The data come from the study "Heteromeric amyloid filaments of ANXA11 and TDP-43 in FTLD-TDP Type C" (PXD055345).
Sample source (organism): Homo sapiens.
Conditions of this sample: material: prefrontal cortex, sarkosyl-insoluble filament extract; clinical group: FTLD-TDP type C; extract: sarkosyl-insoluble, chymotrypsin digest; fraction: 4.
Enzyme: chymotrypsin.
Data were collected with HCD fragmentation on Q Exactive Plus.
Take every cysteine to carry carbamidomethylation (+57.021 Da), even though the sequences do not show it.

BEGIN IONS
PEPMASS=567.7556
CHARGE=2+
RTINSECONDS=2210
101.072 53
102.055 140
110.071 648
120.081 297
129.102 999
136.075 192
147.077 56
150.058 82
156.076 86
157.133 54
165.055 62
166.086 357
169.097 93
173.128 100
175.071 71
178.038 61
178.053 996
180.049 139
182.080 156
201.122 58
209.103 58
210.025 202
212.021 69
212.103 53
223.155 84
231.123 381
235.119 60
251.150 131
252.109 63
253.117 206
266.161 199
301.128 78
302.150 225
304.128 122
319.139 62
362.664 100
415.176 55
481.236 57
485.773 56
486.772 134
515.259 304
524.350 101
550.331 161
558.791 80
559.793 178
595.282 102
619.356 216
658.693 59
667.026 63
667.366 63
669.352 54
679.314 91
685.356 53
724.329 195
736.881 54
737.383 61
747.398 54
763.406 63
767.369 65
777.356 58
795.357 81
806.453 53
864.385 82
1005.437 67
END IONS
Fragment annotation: y1 +F (166.086), y2 +S (253.117), b2 +HL (251.150), b4 +TE (481.236), b5 +N (595.282), b6 +E (724.329), b6++ (362.664), b7 +A (795.357), b7-H2O (777.356), b8-H2O (864.385), a2 (223.155), a7 (767.369), immonium E (102.055), immonium H (110.071), immonium F (120.081)
Match: HLTENEASSF, near certain
Modifications: none | Elemental formula: C48H71N13O19 | Monoisotopic mass: 1133.4989 Da | Error: -2.0 ppm | Bonds covered: 7 of 9 | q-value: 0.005 | Observed mass: 1133.497 Da | Order not shown by the fragments: H1-L2, T3-E4